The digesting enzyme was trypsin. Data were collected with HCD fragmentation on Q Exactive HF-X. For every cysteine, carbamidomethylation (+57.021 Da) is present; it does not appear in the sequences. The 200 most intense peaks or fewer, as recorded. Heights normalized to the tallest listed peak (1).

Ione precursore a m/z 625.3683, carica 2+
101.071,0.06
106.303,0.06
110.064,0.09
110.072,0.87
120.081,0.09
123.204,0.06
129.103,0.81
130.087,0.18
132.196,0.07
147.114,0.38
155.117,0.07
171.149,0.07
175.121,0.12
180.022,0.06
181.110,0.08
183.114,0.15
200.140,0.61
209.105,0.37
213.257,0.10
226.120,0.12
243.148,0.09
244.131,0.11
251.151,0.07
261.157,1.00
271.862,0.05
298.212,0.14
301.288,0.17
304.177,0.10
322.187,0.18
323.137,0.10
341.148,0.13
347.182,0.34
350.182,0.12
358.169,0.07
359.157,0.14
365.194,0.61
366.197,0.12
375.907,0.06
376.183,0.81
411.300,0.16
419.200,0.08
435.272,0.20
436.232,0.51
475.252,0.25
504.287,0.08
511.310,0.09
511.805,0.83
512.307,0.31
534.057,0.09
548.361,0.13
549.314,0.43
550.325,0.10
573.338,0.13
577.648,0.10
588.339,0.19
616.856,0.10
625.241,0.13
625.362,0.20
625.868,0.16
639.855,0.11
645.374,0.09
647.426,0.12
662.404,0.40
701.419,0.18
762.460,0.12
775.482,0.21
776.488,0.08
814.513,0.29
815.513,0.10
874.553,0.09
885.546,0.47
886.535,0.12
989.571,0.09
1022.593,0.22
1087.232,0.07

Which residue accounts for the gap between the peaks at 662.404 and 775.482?
The gap amounts to 113.078; the matching residue is leucine or isoleucine (L/I) at residue mass 113.084.

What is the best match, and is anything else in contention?
#1 NLHALILVN[Deamidated]NK (0.98)

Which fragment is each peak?
147.114 -> y1+, 261.157 -> y2+, 376.183 -> y3+, 475.252 -> y4+, 588.339 -> y5+, 701.419 -> y6+, 814.513 -> y7+, 885.546 -> y8+, 1022.593 -> y9+, 511.805 -> y9++, 365.194 -> b3+, 436.232 -> b4+, 549.314 -> b5+, 662.404 -> b6+, 775.482 -> b7+, 874.553 -> b8+, 989.571 -> b9+, 129.103 -> y1-H2O+, 130.087 -> y1-NH3+, 243.148 -> y2-H2O+, 244.131 -> y2-NH3+, 359.157 -> y3-NH3+, 347.182 -> b3-H2O+, 419.200 -> b4-NH3+, 645.374 -> b6-NH3+, 200.140 -> a2+, 616.856 -> p-NH3++, 181.110 -> HA-CO internal, 209.105 -> HA internal, 251.151 -> LH internal, 298.212 -> ALI internal, 322.187 -> LHA internal, 411.300 -> ALIL internal, 435.272 -> LHAL internal, 110.072 -> immonium H, 366.197 -> b3+ iso1, 512.307 -> y9++ iso1, 776.488 -> b7+ iso1, 815.513 -> y7+ iso1